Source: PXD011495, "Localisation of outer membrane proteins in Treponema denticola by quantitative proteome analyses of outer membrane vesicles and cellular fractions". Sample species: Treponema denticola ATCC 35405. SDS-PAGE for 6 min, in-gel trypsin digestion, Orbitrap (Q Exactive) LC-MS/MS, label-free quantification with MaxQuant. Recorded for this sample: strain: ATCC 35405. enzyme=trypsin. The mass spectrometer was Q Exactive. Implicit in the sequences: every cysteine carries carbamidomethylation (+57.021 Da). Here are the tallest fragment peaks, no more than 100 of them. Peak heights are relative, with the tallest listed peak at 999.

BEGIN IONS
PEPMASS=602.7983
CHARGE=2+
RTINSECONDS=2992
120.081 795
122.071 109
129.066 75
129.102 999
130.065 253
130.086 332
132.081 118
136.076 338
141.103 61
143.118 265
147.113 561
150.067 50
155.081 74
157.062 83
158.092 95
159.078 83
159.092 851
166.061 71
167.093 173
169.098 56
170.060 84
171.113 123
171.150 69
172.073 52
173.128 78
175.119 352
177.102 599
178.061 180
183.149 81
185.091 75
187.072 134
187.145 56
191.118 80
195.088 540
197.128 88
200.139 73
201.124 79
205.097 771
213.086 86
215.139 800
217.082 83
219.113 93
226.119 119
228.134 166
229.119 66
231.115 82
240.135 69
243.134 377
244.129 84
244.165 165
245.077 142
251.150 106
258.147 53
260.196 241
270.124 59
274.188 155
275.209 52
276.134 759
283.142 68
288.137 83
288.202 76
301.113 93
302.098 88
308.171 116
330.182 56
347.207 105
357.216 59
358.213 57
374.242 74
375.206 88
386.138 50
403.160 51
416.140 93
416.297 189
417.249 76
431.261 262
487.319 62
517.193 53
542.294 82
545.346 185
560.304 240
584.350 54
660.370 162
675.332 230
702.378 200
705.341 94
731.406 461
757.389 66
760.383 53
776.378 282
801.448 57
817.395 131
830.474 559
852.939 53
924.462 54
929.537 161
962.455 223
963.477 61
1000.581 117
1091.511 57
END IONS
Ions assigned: y(1)-H2O (129.102), y(1)-NH3 (130.086), y(1) (147.113), W immonium (159.092), a(2) (215.139), b(2) (243.134), y(2) (260.196), internal EGN (301.113), internal DEG (302.098), y(3)-NH3 (357.216), y(3) (374.242), internal WTD (403.160), internal DEGN (416.140), y(4) (431.261), y(5)-H2O (542.294), y(5) (560.304), y(6) (675.332), y(7) (776.378), y(8) (962.455)
Rank 1: IEWTDEGNIK
Confidence: confident, 99%
Lower-ranked matches: none
Mods: none; Molecular formula: C53H81N13O19; Share of listed intensity explained: 33%; Source protein: YD repeat protein (TDE_1558, Q73MF0); Location: 2166-2175; Protein's organism: Treponema denticola; Neutral mass: 1203.582 Da